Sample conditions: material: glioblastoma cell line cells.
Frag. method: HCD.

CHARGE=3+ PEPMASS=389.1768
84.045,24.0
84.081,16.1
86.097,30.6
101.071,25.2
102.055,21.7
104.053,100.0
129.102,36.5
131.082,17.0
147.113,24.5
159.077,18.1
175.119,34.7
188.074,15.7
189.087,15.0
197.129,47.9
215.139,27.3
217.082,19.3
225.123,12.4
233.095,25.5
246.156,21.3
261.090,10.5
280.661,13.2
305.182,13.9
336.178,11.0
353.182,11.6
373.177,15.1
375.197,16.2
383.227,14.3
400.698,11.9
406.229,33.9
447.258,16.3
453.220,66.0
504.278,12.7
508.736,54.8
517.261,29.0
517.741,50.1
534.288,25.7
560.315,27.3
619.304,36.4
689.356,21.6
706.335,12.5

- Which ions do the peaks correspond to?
  175.119 y1; 246.156 y2; 375.197 y3; 560.315 y5; 280.661 y5²⁺; 689.356 y6; 453.220 y8²⁺; 517.741 y9²⁺; 261.090 b2; 336.178 y6-H2O²⁺; 400.698 y7-H2O²⁺; 508.736 y9-H2O²⁺; 233.095 a2; 189.087 ES-CO internal; 217.082 ES internal; 84.045 Imm-E-H2O; 84.081 Imm-K-NH3; 102.055 Imm-E; 104.053 Imm-M

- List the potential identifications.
  MESEEGKEAR (confident)

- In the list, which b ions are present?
  b2.